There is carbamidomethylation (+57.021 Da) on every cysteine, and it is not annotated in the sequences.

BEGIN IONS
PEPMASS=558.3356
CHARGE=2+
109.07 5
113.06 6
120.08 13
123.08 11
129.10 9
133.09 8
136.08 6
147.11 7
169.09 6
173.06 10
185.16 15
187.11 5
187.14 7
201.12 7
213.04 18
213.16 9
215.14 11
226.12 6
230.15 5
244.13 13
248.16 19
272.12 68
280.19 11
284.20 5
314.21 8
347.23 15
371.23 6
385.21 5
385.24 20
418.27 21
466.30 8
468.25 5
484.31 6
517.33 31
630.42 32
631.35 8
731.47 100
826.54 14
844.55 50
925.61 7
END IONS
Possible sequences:
#1 GDVLTIVAVTK, 99%
Mass error: -2.8 ppm
Bonds covered: 9 of 10
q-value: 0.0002
Source protein: Tyrosine-protein kinase CSK (CSK, P41240)
Location: 33-43
Species: Homo sapiens
Observed mass: 1114.657 Da
Peaks accounted for:
- 731.47: y7
- 272.12: b3
- 844.55: y8
- 630.42: y6
- 517.33: y5
- 418.27: y4
- 385.24: int TIVA
- 248.16: y2
- 185.16: int VL-CO
- 347.23: y3
- 826.54: y8-H2O
- 244.13: a3
- 215.14: int LT
- 173.06: b2
- 213.16: int VL
- 129.10: y1-H2O
- 314.21: int VLT
- 147.11: y1
- 187.14: int LT-CO
- 925.61: y9-H2O
- 201.12: int VT
- 371.23: int VAVT
- 230.15: y2-H2O
- 385.21: b4
- 468.25: b5-H2O
- 284.20: int IVA

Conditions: The sample under study is from Homo sapiens. The enzyme used for digestion was trypsin. Instrument = Q Exactive HF. Peaks come from MaxQuant's processed lists, in which most multiply charged fragments are given as 1+.